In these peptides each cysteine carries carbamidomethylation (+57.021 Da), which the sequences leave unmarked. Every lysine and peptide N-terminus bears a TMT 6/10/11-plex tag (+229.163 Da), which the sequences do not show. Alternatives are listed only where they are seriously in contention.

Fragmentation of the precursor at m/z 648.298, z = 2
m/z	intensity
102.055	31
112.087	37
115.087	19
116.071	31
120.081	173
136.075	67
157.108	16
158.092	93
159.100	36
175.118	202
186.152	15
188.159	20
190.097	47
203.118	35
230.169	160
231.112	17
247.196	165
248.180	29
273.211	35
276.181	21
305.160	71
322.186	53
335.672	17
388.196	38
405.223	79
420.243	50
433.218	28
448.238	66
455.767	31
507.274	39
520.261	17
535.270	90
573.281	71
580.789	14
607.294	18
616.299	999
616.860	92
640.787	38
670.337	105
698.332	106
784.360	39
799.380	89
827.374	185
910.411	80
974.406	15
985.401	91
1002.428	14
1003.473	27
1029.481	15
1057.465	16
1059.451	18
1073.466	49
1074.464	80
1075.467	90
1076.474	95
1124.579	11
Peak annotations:
immonium E 102.06
immonium R-NH3 112.09
immonium F 120.08
immonium Y 136.08
y1-H2O 157.11
y1-NH3 158.09
y1 175.12
whole tag 230.17
y2-NH3 305.16
y2 322.19
y3-CH4SO 405.22
a1 420.24
b1 448.24
a2 507.27
b2 535.27
parent-CH4SO²⁺ 616.30
a3 670.34
b3 698.33
y6-CH4SO 784.36
a4 799.38
b4 827.37
b5-CH4SO 910.41
b5 974.41
What it could be: {"W[Dioxidation]SYEM[Oxidation]FR": "90%"}
Modified residues: dioxidation on W1 and oxidation on M5 | Intensity explained: 68% | Order not fixed by the main ion series: none

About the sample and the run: The biological source of the sample is Mus musculus. Conditions of this sample: material: CD4+ T cell blasts; extract: streptavidin affinity purification; mixed: p110δ-AviTag vs control pull-down, unstimulated vs TCR-stimulated. Proteolytic enzyme: trypsin. Fragmentation: HCD; instrument: Q Exactive Plus.